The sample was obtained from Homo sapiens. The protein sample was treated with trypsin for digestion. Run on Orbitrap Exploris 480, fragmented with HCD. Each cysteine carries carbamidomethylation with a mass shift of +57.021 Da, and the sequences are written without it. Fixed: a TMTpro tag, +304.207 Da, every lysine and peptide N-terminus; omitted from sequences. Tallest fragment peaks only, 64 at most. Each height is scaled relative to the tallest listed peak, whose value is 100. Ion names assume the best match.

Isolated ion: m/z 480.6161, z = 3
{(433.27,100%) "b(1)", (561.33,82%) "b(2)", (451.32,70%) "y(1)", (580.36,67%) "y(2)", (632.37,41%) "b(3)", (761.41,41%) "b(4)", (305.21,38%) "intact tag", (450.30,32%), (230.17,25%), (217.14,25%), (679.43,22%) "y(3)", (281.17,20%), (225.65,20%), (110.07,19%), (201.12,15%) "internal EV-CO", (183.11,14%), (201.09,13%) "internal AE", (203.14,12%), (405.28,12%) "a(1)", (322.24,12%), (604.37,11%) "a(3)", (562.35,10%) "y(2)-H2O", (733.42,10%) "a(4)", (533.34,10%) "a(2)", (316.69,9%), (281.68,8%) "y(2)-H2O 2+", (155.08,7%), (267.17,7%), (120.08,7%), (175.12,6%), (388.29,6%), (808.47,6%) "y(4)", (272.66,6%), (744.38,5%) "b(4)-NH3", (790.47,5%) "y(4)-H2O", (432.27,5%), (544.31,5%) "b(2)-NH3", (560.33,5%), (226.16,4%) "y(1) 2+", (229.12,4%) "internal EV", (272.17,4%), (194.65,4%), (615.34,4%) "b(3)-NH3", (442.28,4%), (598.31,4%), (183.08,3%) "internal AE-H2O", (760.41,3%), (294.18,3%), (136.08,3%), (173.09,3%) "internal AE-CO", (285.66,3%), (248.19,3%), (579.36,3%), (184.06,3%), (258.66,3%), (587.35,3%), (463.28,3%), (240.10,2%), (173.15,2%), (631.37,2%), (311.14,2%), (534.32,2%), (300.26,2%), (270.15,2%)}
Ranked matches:
* QQAEVEK 99%
PTMs: only the fixed ones
Calculated mass: 1438.8277 Da
Mass error: -0.8 ppm
Intensity explained: 66%
Backbone bonds with an ion: 6 of 6
Source protein: ATP-dependent clpX-like chaperone, mitochondrial (CLPX, O76031)
Measured neutral mass: 1438.826 Da
Stretches of unproven order: none